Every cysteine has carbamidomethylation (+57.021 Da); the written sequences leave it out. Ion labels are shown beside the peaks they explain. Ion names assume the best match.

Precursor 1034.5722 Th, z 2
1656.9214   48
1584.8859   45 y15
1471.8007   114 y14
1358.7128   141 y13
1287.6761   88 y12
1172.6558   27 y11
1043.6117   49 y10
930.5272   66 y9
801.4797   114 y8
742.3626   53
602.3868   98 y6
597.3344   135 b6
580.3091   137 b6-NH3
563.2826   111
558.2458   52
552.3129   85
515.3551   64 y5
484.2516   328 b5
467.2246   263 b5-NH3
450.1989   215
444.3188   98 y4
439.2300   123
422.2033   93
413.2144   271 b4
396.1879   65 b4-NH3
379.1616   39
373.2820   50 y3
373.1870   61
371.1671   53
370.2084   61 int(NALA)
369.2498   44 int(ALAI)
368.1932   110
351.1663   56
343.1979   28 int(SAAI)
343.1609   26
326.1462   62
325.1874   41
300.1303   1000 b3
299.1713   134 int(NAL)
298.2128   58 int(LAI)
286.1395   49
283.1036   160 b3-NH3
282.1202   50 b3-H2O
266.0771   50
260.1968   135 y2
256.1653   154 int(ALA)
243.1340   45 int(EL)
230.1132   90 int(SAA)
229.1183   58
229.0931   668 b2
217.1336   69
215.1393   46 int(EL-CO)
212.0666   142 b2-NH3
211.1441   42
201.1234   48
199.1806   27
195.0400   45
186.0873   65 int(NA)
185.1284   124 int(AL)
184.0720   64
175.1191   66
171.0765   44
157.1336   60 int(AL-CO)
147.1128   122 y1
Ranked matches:
  NNALAIIADELEAQSAAILK (firm)
Formula: C90H154N24O31 | Precursor mass error: +4.2 ppm | Matched intensity: 75% | Cleavages seen: 17 of 19 | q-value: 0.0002 | Protein match: Gamma-glutamyl phosphate reductase (proA, A0ABD4QSF8) | Location: 26-45 | Protein's organism: Vibrio anguillarum | Neutral mass: 2067.130 Da | Stretches of unproven order: A13-Q14

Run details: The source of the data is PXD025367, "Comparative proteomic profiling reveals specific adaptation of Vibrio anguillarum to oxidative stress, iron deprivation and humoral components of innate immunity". The sample is from Vibrio anguillarum. Proteins were digested with trypsin. Fragmentation was carried out by HCD, with Q Exactive as the instrument.